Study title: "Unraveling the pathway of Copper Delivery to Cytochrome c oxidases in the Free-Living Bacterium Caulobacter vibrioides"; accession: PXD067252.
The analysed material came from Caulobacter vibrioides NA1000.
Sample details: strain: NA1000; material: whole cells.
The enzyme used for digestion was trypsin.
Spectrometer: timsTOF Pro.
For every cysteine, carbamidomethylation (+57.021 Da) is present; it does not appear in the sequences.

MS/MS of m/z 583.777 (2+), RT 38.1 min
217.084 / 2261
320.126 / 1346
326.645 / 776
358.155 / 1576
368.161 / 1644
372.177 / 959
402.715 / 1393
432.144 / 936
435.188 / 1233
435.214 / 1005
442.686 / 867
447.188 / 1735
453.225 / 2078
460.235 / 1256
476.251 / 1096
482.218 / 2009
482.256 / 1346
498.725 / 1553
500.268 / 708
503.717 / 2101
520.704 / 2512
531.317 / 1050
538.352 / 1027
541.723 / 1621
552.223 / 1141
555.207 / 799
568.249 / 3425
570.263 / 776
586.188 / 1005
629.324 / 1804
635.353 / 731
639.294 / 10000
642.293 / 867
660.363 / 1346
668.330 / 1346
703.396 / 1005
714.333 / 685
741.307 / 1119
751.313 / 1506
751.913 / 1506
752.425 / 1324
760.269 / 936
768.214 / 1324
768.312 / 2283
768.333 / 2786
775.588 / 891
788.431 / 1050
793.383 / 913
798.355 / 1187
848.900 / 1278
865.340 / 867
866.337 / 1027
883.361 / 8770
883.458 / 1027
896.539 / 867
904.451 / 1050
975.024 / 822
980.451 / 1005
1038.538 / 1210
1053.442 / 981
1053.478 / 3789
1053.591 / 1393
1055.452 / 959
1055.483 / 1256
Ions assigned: y3+ = 453.225, y4+ = 568.249, y5+ = 639.294, y6+ = 768.333, y7+ = 883.361, y8++ = 498.725, y9+ = 1053.478, b7+ = 714.333, y3-H2O+ = 435.214, y6-NH3+ = 751.313, y7-H2O+ = 865.340, y7-NH3+ = 866.337
Proposed peptide: LGLDEADFMR (confident)
Modified residues: none | Matched intensity: 37%